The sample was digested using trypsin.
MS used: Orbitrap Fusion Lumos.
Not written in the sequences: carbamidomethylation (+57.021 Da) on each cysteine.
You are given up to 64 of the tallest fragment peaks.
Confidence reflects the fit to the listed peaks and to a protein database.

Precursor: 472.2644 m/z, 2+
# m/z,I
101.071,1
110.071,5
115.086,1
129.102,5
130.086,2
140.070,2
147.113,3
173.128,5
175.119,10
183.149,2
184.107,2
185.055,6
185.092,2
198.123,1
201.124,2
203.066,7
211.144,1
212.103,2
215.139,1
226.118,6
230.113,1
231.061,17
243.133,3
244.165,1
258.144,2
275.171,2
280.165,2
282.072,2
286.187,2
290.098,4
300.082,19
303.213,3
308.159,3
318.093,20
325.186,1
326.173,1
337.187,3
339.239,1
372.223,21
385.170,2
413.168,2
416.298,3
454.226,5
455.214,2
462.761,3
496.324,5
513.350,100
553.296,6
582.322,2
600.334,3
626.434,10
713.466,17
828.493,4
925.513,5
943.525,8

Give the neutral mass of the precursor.
Multiplying (m/z − 1.00728) by 2 gives a neutral mass of 942.514 Da.

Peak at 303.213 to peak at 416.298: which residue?
The peaks are 113.085 apart, matching leucine or isoleucine (L/I) with residue mass 113.084.

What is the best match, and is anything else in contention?
DDSLPIKR (99%)

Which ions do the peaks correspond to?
{"y1": 175.119, "y2": 303.213, "y3": 416.298, "y4": 513.350, "y5": 626.434, "y6": 713.466, "y7": 828.493, "b2": 231.061, "b3": 318.093, "y2-17": 286.187, "y4-17": 496.324, "b3-18": 300.082, "b4-18": 413.168, "a2": 203.066, "a3": 290.098, "precursor": 943.525, "internal-SL-28": 173.128, "internal-LP-28": 183.149, "internal-SL": 201.124, "internal-LP": 211.144, "internal-PIK": 339.239}

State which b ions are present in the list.
b2 and b3.

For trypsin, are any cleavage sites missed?
1: after K7.

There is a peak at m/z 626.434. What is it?
The signal at m/z 626.434 corresponds to y5, namely the last 5 residues (LPIKR), charge 1+.